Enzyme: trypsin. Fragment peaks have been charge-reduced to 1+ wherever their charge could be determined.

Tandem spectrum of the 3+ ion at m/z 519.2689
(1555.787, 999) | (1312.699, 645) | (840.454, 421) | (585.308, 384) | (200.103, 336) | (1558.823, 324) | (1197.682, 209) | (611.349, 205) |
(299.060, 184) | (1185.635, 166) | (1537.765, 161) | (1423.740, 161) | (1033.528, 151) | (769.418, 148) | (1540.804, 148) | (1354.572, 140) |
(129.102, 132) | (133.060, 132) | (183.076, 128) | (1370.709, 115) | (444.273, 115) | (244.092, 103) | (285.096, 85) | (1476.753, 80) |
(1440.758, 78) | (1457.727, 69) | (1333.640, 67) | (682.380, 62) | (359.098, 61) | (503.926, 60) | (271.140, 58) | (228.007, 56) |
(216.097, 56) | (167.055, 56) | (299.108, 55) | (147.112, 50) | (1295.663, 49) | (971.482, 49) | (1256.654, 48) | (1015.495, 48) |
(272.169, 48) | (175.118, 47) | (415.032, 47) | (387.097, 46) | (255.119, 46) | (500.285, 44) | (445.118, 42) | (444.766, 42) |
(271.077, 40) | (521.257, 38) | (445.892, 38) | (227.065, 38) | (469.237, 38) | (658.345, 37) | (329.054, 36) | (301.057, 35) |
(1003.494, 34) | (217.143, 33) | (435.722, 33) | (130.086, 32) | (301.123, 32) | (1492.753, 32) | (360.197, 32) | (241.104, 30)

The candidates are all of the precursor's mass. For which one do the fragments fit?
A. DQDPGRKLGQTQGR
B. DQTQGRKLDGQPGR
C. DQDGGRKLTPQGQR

Result: C, DQDGGRKLTPQGQR. The counts of b and y ions that match are 6 for A, 4 for B and 9 for C.

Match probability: 99%
Peaks accounted for: 175.118 = y1 +R | 360.197 = y3 +GQ | 585.308 = y5 +PQ | 1197.682 = y11 | 1312.699 = y12 +D | 1440.758 = y13 +Q | 244.092 = b2 +DQ | 435.722 = b8^2+ | 971.482 = b9 +T | 1295.663 = y12-NH3 | 1423.740 = y13-NH3 | 227.065 = b2-NH3 | 216.097 = a2 | 1555.787 = precursor